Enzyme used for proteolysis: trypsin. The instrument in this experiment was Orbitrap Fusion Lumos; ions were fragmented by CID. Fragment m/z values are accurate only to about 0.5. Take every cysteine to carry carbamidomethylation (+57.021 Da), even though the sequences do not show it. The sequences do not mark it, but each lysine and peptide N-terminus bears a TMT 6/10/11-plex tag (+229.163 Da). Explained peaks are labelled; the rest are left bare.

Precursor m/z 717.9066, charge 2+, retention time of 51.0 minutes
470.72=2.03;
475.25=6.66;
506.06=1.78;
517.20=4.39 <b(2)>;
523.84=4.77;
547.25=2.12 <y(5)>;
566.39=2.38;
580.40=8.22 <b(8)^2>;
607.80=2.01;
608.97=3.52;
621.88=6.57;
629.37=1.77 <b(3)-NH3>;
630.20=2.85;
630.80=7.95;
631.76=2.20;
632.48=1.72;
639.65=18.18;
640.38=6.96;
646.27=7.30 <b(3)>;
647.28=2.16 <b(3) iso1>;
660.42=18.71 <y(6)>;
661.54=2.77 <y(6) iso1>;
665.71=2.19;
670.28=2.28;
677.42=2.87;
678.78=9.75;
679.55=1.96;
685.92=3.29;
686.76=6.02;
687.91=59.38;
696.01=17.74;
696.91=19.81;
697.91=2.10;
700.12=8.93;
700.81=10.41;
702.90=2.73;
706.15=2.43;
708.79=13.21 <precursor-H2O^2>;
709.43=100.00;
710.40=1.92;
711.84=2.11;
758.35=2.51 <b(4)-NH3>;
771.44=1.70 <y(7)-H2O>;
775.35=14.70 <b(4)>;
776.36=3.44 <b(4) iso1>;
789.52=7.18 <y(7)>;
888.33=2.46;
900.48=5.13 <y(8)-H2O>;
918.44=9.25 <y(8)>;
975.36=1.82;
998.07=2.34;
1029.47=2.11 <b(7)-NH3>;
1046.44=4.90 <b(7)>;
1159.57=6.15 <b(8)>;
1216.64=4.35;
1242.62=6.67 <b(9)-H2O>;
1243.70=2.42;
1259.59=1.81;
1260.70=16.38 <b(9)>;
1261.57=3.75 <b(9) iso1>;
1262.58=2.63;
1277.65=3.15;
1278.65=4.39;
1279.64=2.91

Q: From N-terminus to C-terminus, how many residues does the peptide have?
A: 10 residues in total.

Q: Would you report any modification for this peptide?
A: Negative.

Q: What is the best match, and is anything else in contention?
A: MREELSALTR - 0.99

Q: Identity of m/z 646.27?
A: For m/z 646.27, the assignment is b(3): the first 3 residues (MRE), charge 1+.

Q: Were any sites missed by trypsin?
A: 1 missed, following R2.